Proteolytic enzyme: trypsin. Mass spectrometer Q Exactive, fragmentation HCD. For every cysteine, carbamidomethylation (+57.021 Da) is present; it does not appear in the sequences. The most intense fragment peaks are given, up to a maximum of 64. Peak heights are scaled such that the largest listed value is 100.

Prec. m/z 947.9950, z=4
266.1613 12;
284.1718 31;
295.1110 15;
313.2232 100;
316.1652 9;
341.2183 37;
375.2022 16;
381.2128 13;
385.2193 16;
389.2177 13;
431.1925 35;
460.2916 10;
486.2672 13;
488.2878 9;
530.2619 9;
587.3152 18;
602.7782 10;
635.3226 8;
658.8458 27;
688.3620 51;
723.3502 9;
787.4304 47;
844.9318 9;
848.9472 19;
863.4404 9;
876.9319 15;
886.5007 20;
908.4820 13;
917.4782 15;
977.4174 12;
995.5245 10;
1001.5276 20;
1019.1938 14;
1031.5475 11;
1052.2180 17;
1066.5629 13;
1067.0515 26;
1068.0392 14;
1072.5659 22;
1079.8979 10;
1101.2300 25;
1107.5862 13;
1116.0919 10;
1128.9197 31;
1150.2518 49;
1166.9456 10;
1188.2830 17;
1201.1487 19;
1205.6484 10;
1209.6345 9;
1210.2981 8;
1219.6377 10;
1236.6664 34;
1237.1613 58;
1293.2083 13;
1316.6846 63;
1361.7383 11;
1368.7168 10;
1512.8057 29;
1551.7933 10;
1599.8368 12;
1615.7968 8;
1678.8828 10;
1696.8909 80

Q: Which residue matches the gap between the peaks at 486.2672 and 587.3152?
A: Taking the difference yields 101.0480, in agreement with threonine (T), residue mass 101.0477.

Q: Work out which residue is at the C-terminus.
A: Lysine, symbol K.

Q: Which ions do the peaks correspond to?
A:
ion	m/z
y2	284.17
y3	385.22
y4	486.27
y5	587.32
y6	688.36
y7	787.43
y8	886.50
y9	1001.53
y10	1072.57
y11	1219.64
y12	1316.68
y12^2+	658.85
y14	1512.81
y15	1599.84
y16	1696.89
y16^2+	848.95
y17^2+	917.48
y19^2+	995.52
y21^2+	1066.56
y22^2+	1116.09
y24^2+	1201.15
y25^2+	1236.67
y26^2+	1293.21
y27^2+	1361.74
y30^3+	1019.19
y31^3+	1052.22
y32^3+	1101.23
y33^3+	1150.25
b4	341.22
b5	488.29
b6	635.32
b11^2+	602.78
b14^2+	723.35
y2-H2O	266.16
y16-H2O	1678.88
y17-H2O^2+	908.48
y22-NH3^2+	1107.59
a4	313.22
a5	460.29
FM[+15.9949] internal	295.11
PFA internal	316.17
PSPV internal	381.21
GAIF internal	389.22
PFAD internal	431.19
PFADV internal	530.26
y25^2+ 13C	1237.16

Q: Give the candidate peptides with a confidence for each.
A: VGAIFM[+15.9949]VDM[+15.9949]AHIAGLVAAGVHPSPVPFADVVTTTTHK - very high

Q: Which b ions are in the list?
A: b4, b5, b6, b11 and b14.

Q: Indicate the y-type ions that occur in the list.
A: y2, y3, y4, y5, y6, y7, y8, y9, y10, y11, y12, y14, y15, y16, y17, y19, y21, y22, y24, y25, y26, y27, y30, y31, y32 and y33.

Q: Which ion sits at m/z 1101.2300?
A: Peak m/z 1101.2300 -> y32^3+: the last 32 residues (MVDMAHIAGLVAAGVHPSPVPFADVVTTTTHK), charge 3+.

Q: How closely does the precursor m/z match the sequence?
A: That is an error of +2.1 ppm, since the calculated m/z is 947.9930.